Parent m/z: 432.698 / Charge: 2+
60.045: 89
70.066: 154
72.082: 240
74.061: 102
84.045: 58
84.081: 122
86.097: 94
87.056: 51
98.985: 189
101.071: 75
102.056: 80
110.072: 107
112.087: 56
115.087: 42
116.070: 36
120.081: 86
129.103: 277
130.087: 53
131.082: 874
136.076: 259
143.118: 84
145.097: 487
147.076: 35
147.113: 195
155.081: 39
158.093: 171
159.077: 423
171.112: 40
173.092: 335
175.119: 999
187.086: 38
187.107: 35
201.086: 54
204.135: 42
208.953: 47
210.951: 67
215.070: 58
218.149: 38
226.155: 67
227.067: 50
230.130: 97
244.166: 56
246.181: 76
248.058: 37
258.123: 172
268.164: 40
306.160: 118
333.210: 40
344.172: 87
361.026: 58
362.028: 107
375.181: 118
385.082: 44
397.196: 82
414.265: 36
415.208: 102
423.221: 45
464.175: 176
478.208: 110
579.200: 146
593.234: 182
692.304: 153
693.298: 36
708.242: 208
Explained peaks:
m/z 175.119: y1
m/z 145.097: a2
m/z 173.092: b2
m/z 72.082: imm V
m/z 593.234: y4
m/z 158.093: y1-NH3
m/z 692.304: y5
m/z 478.208: y3
m/z 74.061: a1
m/z 102.056: imm E
m/z 84.045: imm E-H2O
m/z 112.087: imm R-NH3
m/z 244.166: a3
m/z 155.081: b2-H2O
Matches:
1. TAVDC[+71.0371]ER (tentative, 60%)
Measured neutral mass: 863.381 Da

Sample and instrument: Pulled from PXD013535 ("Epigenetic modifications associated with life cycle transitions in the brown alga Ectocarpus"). Species of origin: Ectocarpus siliculosus. The proteins were cleaved with trypsin. Run on Q Exactive HF-X, fragmented with HCD.